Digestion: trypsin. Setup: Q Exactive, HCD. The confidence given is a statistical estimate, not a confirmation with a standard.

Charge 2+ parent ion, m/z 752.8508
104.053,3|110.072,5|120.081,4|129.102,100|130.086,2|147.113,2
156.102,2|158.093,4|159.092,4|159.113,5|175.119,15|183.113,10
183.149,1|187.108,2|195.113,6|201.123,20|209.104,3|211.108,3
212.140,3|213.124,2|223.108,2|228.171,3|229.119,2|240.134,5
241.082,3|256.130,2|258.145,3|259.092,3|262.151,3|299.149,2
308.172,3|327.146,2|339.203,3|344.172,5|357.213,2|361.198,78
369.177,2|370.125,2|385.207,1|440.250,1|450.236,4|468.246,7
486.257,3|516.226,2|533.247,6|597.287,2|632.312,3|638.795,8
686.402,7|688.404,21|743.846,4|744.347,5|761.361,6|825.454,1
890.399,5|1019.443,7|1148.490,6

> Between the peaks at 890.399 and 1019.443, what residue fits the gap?
The spacing of 129.044 matches glutamate (E), whose residue mass is 129.043.

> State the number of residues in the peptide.
The peptide has 12 residues.

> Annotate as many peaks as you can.
158.093 y1-NH3
159.092 imm. W
175.119 y1
201.123 a2
211.108 b2-H2O
228.171 int. VK
229.119 b2
240.134 int. KE-H2O
241.082 int. EE-H2O
258.145 int. KE
259.092 int. EE
339.203 b3-H2O
344.172 y2-NH3
357.213 b3
361.198 y2
468.246 b4-H2O
486.257 b4
533.247 y4
597.287 b5-H2O
632.312 y5
638.795 y10++
743.846 p-H2O++
744.347 b6
761.361 y6
890.399 y7
1019.443 y8
1148.490 y9

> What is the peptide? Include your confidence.
EVKEEEEVGDWR
Chance of being right: 99%
Also possible: nothing close

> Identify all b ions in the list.
b2, b3, b4 and b6.

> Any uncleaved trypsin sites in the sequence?
Cleavage was missed after K3, for a total of 1.

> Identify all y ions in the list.
y1, y2, y4, y5, y6, y7, y8, y9 and y10.